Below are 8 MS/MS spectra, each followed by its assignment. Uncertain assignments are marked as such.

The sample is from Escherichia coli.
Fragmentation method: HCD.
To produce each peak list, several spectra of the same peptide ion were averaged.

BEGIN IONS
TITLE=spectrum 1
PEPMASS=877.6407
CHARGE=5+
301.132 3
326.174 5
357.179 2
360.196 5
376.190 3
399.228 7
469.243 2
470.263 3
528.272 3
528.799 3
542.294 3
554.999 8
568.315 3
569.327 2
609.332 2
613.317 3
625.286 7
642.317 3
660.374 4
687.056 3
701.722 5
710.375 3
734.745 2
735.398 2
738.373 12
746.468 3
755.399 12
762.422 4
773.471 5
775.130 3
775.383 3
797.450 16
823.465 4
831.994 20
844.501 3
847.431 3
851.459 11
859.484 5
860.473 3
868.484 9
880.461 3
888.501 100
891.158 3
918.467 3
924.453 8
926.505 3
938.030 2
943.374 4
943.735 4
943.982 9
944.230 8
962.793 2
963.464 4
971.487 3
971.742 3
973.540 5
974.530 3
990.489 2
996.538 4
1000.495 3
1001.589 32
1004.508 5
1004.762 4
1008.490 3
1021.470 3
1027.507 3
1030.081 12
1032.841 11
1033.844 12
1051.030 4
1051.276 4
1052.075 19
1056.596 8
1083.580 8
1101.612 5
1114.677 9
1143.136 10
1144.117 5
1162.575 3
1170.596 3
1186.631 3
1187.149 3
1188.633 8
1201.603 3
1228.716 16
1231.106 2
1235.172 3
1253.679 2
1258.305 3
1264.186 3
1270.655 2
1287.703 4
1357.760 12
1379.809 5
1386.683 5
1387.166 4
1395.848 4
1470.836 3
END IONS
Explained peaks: y6+ = 797.450, y6++ = 399.228, y8+ = 996.538, y9+ = 1083.580, y9++ = 542.294, y11+ = 1253.679, y27+++ = 1032.841, b5+ = 613.317, b6+ = 710.375, b25++ = 1386.683, b12-H2O+ = 1270.655, b25++ isotope = 1387.166
Suggested sequence: ALWNQPAGHLEADETLVEAAARELWEETGISAQPQHFIR
Est. probability: 60%
Alternative assignments: anything else [40%]

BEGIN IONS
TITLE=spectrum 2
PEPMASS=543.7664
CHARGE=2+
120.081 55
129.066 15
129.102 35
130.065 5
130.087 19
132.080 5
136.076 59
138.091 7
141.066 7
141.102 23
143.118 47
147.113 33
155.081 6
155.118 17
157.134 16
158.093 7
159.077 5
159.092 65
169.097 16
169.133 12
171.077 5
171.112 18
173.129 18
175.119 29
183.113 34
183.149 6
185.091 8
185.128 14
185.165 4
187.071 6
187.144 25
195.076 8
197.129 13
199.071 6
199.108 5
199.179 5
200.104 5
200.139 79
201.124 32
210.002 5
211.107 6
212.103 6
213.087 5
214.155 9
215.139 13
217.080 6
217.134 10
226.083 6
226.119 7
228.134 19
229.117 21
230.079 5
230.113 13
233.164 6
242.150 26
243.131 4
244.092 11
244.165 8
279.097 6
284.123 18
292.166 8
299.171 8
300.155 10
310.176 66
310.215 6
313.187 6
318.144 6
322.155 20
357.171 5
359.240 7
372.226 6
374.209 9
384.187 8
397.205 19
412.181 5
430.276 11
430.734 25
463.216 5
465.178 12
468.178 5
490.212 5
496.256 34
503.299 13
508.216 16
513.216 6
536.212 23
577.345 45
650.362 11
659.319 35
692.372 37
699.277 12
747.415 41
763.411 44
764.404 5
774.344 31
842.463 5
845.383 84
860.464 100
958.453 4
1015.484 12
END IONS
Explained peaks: y1+ = 147.113, y2+ = 310.176, y3+ = 496.256, y4+ = 659.319, y5+ = 774.344, y6+ = 845.383, y8+ = 1015.484, b2+ = 129.066, b3+ = 242.150, b4+ = 313.187, y1-H2O+ = 129.102, y1-NH3+ = 130.087, y2-H2O+ = 292.166, a3+ = 214.155, int IAD = 300.155, int GIAD = 357.171, int IADY = 463.216, int DYW = 465.178, int YWY = 513.216, int ADYW = 536.212, Y immonium = 136.076, W immonium = 159.092
Suggested sequence: AGIADYWYK
Est. probability: 99%
Calculated mass: 1085.5182 Da | Cleavages seen: 8 of 8

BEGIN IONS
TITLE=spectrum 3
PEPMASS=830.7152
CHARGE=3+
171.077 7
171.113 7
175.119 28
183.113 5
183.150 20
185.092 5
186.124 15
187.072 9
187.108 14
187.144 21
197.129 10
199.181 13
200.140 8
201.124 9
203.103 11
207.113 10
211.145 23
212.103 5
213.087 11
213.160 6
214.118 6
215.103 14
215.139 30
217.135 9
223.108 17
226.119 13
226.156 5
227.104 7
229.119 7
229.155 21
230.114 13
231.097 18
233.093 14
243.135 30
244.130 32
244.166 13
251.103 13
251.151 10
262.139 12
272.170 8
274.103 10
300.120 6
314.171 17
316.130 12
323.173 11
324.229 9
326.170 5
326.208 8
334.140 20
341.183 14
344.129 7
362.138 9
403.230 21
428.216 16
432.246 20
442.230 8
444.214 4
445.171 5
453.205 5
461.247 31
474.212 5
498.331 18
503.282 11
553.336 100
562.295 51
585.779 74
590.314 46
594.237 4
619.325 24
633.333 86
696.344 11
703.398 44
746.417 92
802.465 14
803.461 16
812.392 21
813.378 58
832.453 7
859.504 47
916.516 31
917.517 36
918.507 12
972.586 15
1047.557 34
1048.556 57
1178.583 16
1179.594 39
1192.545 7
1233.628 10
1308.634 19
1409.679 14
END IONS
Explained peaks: y2+ = 262.139, y4+ = 432.246, y5+ = 503.282, y6+ = 590.314, y7+ = 703.398, y8+ = 802.465, y9+ = 917.517, y10+ = 1048.556, y11+ = 1179.594, y12+ = 1308.634, y13+ = 1409.679, b2+ = 187.072, y2-H2O+ = 244.130, y5-H2O++ = 243.135, y13-H2O++ = 696.344, b8-H2O+ = 813.378, a3+ = 230.114, int TEM-H2O = 344.129, int TEM = 362.138, y9+ isotope = 918.507
Suggested sequence: ADAASMQRYSTEMMN(+0.98)VISAGLDK
Est. probability: 98%
Calculated mass: 2489.1236 Da | Cleavages seen: 12 of 22 | Protein: Outer membrane protein assembly factor BamC (bamC, P0A903) | Protein's organism: Escherichia coli

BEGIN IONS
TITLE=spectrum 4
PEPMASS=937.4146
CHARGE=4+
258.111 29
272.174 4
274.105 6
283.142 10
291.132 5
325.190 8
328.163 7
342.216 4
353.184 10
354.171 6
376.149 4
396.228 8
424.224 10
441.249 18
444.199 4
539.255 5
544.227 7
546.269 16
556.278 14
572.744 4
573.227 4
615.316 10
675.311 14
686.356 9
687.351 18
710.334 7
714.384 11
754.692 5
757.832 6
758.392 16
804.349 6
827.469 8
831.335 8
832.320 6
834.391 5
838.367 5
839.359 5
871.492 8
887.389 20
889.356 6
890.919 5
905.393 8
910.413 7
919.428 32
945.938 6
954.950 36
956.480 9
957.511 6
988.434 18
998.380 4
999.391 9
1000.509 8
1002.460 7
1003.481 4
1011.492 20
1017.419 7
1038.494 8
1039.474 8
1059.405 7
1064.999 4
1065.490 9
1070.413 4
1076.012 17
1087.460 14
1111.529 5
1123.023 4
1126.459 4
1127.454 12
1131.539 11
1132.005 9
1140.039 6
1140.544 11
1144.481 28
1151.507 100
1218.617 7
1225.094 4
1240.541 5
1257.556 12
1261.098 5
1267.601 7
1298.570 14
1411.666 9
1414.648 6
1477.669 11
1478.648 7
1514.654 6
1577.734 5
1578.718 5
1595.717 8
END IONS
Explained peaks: b5+ = 441.249, b6+ = 556.278, b8+ = 831.335, b11+ = 1087.460, b12+ = 1144.481, b13+ = 1257.556, b15+ = 1514.654, b4-NH3+ = 353.184, b5-NH3+ = 424.224, b6-NH3+ = 539.255, b10-NH3+ = 999.391, b11-NH3+ = 1070.413, b12-H2O+ = 1126.459, b12-NH3+ = 1127.454, b13-NH3+ = 1240.541
Suggested sequence: AALNADC(+57.02)DGQAGLQELAGNATMLFYMTEEGQEGRN(+0.98)
Est. probability: 50%
Alternative assignments: AALNADC(+57.02)DGQAGLQELAGNATMLFYMTEEGQEGR(+0.98)N [10%]; anything else [40%]
These differ only in where the modification sits.

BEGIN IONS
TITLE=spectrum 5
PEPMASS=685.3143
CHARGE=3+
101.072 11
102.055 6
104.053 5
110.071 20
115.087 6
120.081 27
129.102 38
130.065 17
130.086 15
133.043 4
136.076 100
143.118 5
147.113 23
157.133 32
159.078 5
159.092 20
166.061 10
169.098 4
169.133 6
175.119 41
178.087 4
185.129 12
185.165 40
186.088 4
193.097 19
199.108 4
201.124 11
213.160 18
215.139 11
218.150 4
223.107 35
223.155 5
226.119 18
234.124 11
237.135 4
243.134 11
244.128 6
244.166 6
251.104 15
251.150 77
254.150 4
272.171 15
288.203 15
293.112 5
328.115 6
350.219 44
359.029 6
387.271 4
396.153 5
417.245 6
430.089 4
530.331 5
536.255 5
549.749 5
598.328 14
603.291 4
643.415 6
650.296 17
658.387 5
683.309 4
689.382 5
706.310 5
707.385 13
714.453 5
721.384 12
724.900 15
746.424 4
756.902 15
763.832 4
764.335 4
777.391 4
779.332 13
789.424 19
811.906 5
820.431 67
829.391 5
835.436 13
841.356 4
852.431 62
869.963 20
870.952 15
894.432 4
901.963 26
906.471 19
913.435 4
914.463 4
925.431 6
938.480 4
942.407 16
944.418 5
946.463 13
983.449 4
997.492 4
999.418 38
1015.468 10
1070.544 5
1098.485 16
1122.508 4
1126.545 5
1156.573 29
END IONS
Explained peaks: y1+ = 147.113, y2+ = 218.150, y5+ = 536.255, y6+ = 650.296, y7+ = 779.332, y8+ = 942.407, y9+ = 999.418, y10+ = 1098.485, y10++ = 549.749, b2+ = 185.129, y1-H2O+ = 129.102, y1-NH3+ = 130.086, y2-NH3+ = 201.124, y12-H2O++ = 683.309, y18-NH3++ = 983.449, a2+ = 157.133, E immonium = 102.055, C(cam) immonium = 133.043, Y immonium = 136.076, W immonium = 159.092
Suggested sequence: AIEENGGWVVGYENC(+57.02)TGAK
Est. probability: 99%
Calculated mass: 2052.9211 Da | Cleavages seen: 9 of 18 | Protein: Putative dehydratase subunit YjiM (yjiM, P39384) | Protein's organism: Escherichia coli

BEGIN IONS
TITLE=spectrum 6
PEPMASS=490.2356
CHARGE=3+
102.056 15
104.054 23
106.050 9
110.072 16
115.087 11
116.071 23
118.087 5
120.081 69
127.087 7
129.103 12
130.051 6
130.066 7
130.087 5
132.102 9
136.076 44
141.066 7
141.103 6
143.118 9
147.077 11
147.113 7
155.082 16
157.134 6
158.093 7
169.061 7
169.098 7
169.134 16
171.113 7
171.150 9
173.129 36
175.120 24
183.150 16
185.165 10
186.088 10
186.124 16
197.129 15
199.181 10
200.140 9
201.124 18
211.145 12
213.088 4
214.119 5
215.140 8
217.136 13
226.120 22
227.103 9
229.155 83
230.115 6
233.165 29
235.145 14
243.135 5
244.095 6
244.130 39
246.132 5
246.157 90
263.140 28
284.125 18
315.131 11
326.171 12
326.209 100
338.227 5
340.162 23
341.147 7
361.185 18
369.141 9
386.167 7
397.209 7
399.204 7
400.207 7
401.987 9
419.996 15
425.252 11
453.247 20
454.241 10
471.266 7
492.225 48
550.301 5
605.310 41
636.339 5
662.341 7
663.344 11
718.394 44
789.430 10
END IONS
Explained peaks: y1+ = 175.120, y2+ = 246.157, y3+ = 361.185, y4+ = 492.225, y5+ = 605.310, y6+ = 718.394, y7+ = 789.430, b2+ = 186.088, b3+ = 315.131, b4+ = 386.167, b2-NH3+ = 169.061, b4-NH3+ = 369.141, a2+ = 158.093, E immonium = 102.056, M immonium = 104.054, Y immonium = 136.076
Suggested sequence: ANEAYMALIMDAR
Est. probability: 99%
Calculated mass: 1467.6850 Da | Cleavages seen: 10 of 12 | Protein: Penicillin-binding protein 1B (mrcB, P02919) | Protein's organism: Escherichia coli

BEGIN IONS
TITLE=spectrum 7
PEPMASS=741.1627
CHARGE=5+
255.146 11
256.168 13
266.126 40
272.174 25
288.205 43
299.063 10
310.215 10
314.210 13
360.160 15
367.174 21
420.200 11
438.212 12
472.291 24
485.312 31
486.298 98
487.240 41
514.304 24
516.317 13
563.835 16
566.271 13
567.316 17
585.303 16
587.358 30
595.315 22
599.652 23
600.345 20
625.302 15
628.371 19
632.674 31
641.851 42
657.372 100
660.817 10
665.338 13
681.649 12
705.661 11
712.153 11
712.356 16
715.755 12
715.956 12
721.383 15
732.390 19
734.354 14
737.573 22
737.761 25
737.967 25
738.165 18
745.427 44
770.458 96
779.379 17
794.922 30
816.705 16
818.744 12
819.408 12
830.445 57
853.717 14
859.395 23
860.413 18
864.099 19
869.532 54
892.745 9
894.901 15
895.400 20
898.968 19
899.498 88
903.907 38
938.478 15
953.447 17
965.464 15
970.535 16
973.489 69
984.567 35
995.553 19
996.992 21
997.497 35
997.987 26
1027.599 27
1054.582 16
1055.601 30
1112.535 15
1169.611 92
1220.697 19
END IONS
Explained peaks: y2+ = 272.174, y4+ = 472.291, y5+ = 600.345, y6+ = 657.372, y7+ = 770.458, y8+ = 899.498, y9+ = 1027.599, y9++ = 514.304, y10++ = 563.835, y13++ = 721.383, y14++ = 794.922, y15++ = 830.445, y16++ = 898.968, y16+++ = 599.652, y17+++ = 632.674, y24+++ = 864.099, b3+ = 266.126, b4+ = 367.174, b5+ = 438.212, b6+ = 566.271, b7+ = 665.338, b8+ = 779.379, b9+ = 965.464, b10+ = 1112.535, b11++ = 625.302, b12++ = 660.817, b17++ = 903.907, b18++ = 953.447, b19+++ = 681.649, b24+++ = 859.395, y2-NH3+ = 255.146, y18-NH3++ = 997.497, b5-H2O+ = 420.200, b17-H2O++ = 894.901, b17-NH3++ = 895.400, parent-H2O^5 = 737.573, parent-NH3^5 = 737.761, parent-NH3^5 isotope = 737.967, parent-NH3^5 2nd isotope = 738.165, y18-NH3++ isotope = 997.987
Suggested sequence: AGHTAQVNWFHAAENGDVHAFADEVKELGQSLPR
Est. probability: 99%
Calculated mass: 3700.7771 Da | Cleavages seen: 23 of 33 | Protein: Flavohemoprotein (hmp, P24232) | Protein's organism: Escherichia coli

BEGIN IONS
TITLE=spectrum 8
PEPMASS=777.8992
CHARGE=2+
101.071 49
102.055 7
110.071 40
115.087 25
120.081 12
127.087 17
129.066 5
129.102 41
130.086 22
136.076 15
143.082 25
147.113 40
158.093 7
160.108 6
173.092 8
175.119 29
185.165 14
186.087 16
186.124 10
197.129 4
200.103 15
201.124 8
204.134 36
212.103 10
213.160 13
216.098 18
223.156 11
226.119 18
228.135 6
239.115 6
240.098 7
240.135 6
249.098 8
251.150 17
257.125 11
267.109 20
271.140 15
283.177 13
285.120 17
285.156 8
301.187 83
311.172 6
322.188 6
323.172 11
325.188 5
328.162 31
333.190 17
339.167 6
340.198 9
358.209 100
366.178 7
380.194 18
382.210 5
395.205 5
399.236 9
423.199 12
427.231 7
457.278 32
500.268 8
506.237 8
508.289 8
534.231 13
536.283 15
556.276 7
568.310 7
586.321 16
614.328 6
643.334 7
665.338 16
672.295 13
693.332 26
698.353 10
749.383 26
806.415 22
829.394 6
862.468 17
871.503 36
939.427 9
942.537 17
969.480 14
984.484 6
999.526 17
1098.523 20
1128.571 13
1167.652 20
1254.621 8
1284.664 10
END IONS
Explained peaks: y1+ = 147.113, y2+ = 204.134, y3+ = 301.187, y4+ = 358.209, y5+ = 457.278, y6+ = 586.321, y7+ = 749.383, y8+ = 862.468, y9+ = 999.526, y9++ = 500.268, y10+ = 1128.571, y11++ = 614.328, y12+ = 1284.664, b2+ = 143.082, b3+ = 271.140, b4+ = 328.162, b5+ = 427.231, b6+ = 556.276, b7+ = 693.332, b8+ = 806.415, b9+ = 969.480, b10+ = 1098.523, b12+ = 1254.621, y1-H2O+ = 129.102, y1-NH3+ = 130.086, y2-H2O+ = 186.124, y3-H2O+ = 283.177, y4-H2O+ = 340.198, y6-H2O+ = 568.310, y13-NH3++ = 698.353, a2+ = 115.087, a5+ = 399.236, a7+ = 665.338, int QG-CO = 158.093, int QG = 186.087, int AQ = 200.103, int GPG = 212.103, int HL-CO = 223.156, int EH-CO = 239.115, int EH-H2O = 249.098, int HL = 251.150, int AQG = 257.125, int EH = 267.109, int QGV = 285.156, int VGPG = 311.172, int VEH = 366.178, int EHL = 380.194, int GVEH = 423.199, Q immonium = 101.071, E immonium = 102.055, H immonium = 110.071, Y immonium = 136.076
Suggested sequence: AAQGVEHLYEVGPGK
Est. probability: 99%
Calculated mass: 1553.7838 Da | Cleavages seen: 13 of 14 | Protein: Malonyl CoA-acyl carrier protein transacylase (fabD, P0AAI9) | Protein's organism: Escherichia coli